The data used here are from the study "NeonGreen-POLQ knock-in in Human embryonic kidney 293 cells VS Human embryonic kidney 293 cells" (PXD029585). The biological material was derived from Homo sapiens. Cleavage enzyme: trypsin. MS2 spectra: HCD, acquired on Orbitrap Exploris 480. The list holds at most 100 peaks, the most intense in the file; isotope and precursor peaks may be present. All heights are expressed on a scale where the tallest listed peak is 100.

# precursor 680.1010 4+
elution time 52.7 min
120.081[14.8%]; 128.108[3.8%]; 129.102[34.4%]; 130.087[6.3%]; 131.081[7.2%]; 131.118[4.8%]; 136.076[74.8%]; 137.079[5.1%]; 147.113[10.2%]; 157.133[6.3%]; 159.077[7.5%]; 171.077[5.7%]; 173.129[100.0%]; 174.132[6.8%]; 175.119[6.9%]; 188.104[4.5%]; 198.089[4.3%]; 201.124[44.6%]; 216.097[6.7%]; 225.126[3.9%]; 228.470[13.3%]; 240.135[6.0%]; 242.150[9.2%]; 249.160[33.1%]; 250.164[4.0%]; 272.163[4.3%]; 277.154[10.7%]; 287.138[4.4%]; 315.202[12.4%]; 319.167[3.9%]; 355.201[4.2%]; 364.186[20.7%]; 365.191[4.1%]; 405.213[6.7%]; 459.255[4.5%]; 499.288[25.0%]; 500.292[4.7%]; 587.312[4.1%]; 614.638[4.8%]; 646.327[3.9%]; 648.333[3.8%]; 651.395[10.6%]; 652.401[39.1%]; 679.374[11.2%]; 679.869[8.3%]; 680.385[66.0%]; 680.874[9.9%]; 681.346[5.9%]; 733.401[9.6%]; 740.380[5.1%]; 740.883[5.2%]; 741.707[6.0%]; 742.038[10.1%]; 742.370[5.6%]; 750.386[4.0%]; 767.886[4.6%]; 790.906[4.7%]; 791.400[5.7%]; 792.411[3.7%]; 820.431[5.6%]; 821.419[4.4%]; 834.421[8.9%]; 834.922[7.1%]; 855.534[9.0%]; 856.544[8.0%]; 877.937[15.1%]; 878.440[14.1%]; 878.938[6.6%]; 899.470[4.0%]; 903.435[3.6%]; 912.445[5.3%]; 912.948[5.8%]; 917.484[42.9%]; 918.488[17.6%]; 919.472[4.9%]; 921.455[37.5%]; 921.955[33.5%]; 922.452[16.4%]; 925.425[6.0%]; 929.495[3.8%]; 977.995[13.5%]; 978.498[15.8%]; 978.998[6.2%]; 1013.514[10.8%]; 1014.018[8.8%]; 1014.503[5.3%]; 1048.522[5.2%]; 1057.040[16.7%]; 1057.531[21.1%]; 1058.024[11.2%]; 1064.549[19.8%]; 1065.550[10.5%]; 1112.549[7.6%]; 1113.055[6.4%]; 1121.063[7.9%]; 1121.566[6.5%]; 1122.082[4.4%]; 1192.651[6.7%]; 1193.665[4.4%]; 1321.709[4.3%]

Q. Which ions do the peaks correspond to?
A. imm. F (120.081), y1-H2O (129.102), y1-NH3 (130.087), internal-SA-CO (131.081), imm. Y (136.076), imm. Y+i (137.079), y1 (147.113), internal-SA (159.077), a2 (173.129), a2+i (174.132), internal-QS-CO (188.104), internal-QS-H2O (198.089), b2 (201.124), internal-QS (216.097), internal-LQ (242.150), internal-YL-CO (249.160), internal-YL-CO+i (250.164), internal-SAL (272.163), internal-YL (277.154), y3 (315.202), b3 (364.186), b3+i (365.191), internal-YLQ (405.213), b4-H2O (459.255), y5 (499.288), y5+i (500.292), b5-H2O (587.312), y18^3 (614.638), y7 (733.401), y14^2 (740.380), y14^2+i (740.883), y15^2 (790.906), y8 (820.431), y16^2 (834.421), y16^2+i (834.922), y17^2 (877.937), y17^2+i (878.440), y17^2+2i (878.938), y9-H2O (899.470), y18-H2O^2 (912.445), y18-H2O^2+i (912.948), y9 (917.484), y9+i (918.488), y18^2 (921.455), y18^2+i (921.955), y18^2+2i (922.452), y19^2 (977.995), y19^2+i (978.498), y19^2+2i (978.998), y20^2 (1013.514), y20^2+i (1014.018), y21-NH3^2 (1048.522), y21^2 (1057.040), y10 (1064.549), y10+i (1065.550), y22-NH3^2 (1112.549), y22-NH3^2+i (1113.055), y22^2 (1121.063), y22^2+i (1121.566), y11 (1192.651)

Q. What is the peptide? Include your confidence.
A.
* TVYLQSALSSSTSAEKFPSPHPSPAK (firm, 99%)

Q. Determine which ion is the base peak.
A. The peak at m/z 173.129 belongs to a2, i.e. the first 2 residues (TV), charge 1+, minus CO.